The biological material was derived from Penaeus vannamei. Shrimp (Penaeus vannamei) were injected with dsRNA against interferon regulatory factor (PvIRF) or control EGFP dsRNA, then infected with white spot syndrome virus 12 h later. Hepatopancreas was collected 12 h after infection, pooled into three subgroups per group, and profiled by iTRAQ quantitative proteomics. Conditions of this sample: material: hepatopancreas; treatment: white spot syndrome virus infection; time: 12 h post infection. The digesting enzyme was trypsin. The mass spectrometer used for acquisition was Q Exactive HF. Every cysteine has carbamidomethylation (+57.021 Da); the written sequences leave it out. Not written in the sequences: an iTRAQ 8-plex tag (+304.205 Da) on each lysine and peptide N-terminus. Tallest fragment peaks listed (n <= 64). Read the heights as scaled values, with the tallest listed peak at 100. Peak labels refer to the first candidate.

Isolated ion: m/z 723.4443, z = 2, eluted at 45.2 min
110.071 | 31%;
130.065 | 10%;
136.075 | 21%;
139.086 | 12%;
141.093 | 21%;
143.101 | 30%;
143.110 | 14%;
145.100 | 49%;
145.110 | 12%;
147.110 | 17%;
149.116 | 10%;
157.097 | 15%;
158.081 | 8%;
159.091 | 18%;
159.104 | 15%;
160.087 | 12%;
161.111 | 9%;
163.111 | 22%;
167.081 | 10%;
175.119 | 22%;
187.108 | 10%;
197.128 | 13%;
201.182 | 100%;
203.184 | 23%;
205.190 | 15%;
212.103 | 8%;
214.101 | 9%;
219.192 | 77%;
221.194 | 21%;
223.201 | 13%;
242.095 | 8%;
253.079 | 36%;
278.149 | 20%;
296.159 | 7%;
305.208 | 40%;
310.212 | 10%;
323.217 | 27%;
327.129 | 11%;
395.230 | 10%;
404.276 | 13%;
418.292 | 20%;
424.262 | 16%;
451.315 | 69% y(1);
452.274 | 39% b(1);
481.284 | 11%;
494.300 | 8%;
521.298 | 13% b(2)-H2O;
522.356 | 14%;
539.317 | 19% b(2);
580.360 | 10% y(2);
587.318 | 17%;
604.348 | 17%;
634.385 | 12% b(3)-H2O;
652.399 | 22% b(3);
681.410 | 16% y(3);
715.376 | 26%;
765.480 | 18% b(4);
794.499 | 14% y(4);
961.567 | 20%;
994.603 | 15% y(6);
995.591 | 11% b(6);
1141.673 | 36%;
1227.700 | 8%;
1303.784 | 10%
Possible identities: {"FSILTEK": "99%"}
Mods: only the fixed ones; Molecular formula: C53[13C]14H112N14[15N]2O18; Theoretical neutral mass: 1444.8751 Da; Precursor mass error: -0.7 ppm; Bonds covered: 6 of 6; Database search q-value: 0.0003; Protein: Mediator complex subunit 16 C-terminal domain-containing protein (C7M84_022804, A0A423U5S6); Position in protein: 86-92; Species: Penaeus vannamei; Observed mass: 1444.874 Da